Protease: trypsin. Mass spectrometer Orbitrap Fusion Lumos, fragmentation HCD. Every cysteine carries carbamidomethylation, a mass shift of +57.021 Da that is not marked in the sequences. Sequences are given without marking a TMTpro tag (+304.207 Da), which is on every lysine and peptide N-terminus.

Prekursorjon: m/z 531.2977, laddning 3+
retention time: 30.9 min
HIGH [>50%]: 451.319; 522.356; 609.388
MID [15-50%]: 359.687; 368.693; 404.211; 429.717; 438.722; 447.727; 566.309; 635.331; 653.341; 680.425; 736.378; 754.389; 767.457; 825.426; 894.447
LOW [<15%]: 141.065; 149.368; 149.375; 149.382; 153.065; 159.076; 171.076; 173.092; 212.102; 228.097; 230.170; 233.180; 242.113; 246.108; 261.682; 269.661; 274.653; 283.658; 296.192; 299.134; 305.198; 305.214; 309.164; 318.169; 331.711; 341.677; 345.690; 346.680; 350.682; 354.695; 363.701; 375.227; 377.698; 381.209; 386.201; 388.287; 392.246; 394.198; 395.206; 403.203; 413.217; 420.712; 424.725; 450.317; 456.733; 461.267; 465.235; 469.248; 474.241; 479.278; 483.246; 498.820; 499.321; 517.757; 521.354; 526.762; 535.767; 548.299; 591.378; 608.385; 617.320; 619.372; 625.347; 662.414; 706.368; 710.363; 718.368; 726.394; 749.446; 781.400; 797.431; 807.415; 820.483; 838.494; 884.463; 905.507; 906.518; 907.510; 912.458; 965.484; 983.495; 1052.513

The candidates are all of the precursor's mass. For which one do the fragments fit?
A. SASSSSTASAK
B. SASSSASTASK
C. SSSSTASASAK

SSSSTASASAK, option C. The matched b and y ions number 9 for A, 5 for B and 16 for C.

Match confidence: very high, 99%
Peak assignments: 141.065 internal AS-H2O, 159.076 internal AS, 173.092 internal TA, 228.097 internal SAS-H2O, 246.108 internal SAS, 261.682 y2^2, 296.192 y3-H2O^2, 305.198 y3^2, 305.214 cleaved tag, 331.711 y4-H2O^2, 375.227 y5-H2O^2, 392.246 b1, 451.319 y1, 461.267 b2-H2O, 479.278 b2, 522.356 y2, 548.299 b3-H2O, 566.309 b3, 591.378 y3-H2O, 609.388 y3, 625.347 a4, 635.331 b4-H2O, 653.341 b4, 662.414 y4-H2O, 680.425 y4, 726.394 a5, 736.378 b5-H2O, 749.446 y5-H2O, 754.389 b5, 767.457 y5, 797.431 a6, 807.415 b6-H2O, 820.483 y6-H2O, 825.426 b6, 838.494 y6, 884.463 a7, 894.447 b7-H2O, 912.458 b7, 965.484 b8-H2O, 983.495 b8, 1052.513 b9-H2O